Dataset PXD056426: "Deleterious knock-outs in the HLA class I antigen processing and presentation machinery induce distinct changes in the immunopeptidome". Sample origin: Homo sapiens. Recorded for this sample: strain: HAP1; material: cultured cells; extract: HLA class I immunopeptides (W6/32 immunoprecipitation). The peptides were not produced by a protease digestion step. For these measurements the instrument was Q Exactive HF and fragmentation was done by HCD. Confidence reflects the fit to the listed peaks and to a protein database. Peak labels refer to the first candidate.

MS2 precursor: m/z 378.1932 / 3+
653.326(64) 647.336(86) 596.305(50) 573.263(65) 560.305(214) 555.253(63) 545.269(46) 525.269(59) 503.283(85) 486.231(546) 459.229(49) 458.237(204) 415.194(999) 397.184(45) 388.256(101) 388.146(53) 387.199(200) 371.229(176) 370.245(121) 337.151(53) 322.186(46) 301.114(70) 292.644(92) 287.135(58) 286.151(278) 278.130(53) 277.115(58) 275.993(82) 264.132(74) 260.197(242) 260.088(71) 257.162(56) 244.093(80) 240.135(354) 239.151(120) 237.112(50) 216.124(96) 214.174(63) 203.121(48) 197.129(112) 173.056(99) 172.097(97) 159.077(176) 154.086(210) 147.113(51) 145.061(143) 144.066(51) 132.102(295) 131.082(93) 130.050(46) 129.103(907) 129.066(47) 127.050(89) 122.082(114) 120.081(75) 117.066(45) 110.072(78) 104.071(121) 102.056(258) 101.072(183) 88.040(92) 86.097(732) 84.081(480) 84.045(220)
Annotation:
- 132.10: y1 +L
- 260.20: y2 +K
- 388.26: y3 +Q
- 503.28: y4 +D
- 560.31: y5 +G
- 647.34: y6 +S
- 286.15: b2 +RE
- 415.19: b3 +E
- 486.23: b4 +A
- 573.26: b5 +S
- 287.14: b5++
- 370.25: y3-H2O
- 371.23: y3-NH3
- 397.18: b3-H2O
- 555.25: b5-H2O
- 278.13: b5-H2O++
- 387.20: a3
- 458.24: a4
- 545.27: a5
- 117.07: internal-SG-CO
- 127.05: internal-SG-H2O
- 131.08: internal-AS-CO
- 145.06: internal-SG
- 159.08: internal-AS
- 173.06: internal-GD
- 244.09: internal-DQ
- 257.16: internal-QK
- 260.09: internal-SGD
- 301.11: internal-GDQ
- 388.15: internal-SGDQ
- 84.05: imm(E-H2O)
- 84.08: imm(K-NH3)
- 86.10: imm(L/I)
- 88.04: imm(D)
- 101.07: imm(Q)
- 102.06: imm(E)
Candidates: {"REEASGDQKL": 0.99}
Modifications: none
Error: +5.1 ppm
Intensity explained: 68%
Bond coverage: 8 of 9
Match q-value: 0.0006
Protein match: RE1-silencing transcription factor (REST, Q13127)
Location: 873-882
Precursor neutral mass: 1131.558 Da